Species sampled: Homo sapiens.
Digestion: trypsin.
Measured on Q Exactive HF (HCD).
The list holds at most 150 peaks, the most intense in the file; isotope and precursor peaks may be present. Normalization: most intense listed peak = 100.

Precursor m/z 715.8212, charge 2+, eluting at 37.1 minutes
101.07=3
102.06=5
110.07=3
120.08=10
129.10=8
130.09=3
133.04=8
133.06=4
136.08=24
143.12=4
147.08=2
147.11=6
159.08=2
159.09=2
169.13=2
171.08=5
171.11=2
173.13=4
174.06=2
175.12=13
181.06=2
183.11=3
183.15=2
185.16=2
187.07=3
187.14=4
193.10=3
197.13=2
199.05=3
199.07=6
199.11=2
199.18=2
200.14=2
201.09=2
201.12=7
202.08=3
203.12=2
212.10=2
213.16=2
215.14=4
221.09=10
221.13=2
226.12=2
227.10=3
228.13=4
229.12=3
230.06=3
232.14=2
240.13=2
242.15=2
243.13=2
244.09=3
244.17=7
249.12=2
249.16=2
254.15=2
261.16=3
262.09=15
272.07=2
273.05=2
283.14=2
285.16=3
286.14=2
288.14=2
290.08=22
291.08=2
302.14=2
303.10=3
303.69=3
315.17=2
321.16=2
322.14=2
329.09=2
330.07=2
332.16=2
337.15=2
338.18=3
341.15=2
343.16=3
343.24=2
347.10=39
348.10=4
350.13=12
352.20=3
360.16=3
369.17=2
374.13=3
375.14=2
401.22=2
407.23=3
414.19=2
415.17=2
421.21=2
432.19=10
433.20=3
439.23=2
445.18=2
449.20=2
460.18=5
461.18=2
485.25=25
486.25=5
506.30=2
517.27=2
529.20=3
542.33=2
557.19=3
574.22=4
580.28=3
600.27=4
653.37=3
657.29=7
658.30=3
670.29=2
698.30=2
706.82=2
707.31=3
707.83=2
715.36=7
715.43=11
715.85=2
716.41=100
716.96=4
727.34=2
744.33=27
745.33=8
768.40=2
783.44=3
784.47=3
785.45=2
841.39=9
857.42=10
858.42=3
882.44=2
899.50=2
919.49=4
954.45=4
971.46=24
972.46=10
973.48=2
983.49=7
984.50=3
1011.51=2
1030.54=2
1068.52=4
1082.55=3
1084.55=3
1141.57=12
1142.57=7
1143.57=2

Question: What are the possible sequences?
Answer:
1. C[+57.0215]EGINISGN[+0.9840]FYR	99%

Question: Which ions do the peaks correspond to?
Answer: 102.06 = immonium E | 120.08 = immonium F | 133.04 = a1 | 136.08 = immonium Y | 143.12 = int GI-CO | 159.08 = int EG-CO | 171.11 = int GI | 173.13 = int IS-CO | 175.12 = y1 | 183.11 = int IS-H2O | 187.07 = int EG | 200.14 = int IN-CO | 201.12 = int IS | 228.13 = int IN | 262.09 = a2 | 272.07 = b2-H2O | 285.16 = int GIN | 290.08 = b2 | 291.08 = b2 isotope | 315.17 = int NIS | 321.16 = y2-NH3 | 329.09 = b3-H2O | 338.18 = y2 | 347.10 = b3 | 348.10 = b3 isotope | 432.19 = a4 | 460.18 = b4 | 485.25 = y3 | 486.25 = y3 isotope | 574.22 = b5 | 600.27 = y4 | 657.29 = y5 | 658.30 = y5 isotope | 706.82 = p-H2O^2+ | 707.31 = p-NH3^2+ | 744.33 = y6 | 745.33 = y6 isotope | 857.42 = y7 | 858.42 = y7 isotope | 971.46 = y8 | 972.46 = y8 isotope | 1084.55 = y9 | 1141.57 = y10 | 1142.57 = y10 isotope | 1143.57 = y10 2nd isotope

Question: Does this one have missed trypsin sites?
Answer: Zero missed sites.

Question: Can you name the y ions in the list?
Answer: y1, y2, y3, y4, y5, y6, y7, y8, y9 and y10.